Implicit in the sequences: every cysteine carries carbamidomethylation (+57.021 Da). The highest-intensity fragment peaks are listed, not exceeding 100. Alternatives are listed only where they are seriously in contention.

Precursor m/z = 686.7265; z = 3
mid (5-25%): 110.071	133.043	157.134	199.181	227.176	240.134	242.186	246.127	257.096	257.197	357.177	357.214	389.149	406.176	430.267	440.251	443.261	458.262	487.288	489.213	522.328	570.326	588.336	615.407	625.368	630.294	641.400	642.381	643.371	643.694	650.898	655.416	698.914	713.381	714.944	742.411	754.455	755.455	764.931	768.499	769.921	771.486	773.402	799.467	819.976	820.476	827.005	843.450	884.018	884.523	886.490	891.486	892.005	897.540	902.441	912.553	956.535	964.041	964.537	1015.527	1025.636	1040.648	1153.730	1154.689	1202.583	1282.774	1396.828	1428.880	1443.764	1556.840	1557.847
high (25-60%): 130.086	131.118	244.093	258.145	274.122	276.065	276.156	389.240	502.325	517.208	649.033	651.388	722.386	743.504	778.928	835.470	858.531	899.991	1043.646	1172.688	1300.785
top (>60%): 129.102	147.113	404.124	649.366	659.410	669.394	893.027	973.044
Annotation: -
Ranked matches: unknown
Neutral mass: 2057.158 Da

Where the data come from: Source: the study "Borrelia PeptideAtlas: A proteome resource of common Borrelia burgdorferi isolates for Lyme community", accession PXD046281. The sample analysed here came from Borreliella burgdorferi. The sample: run type: fraction series; strain: B31-5A4; extract: total proteome, high pH reversed-phase fractionation; fraction: fraction 8.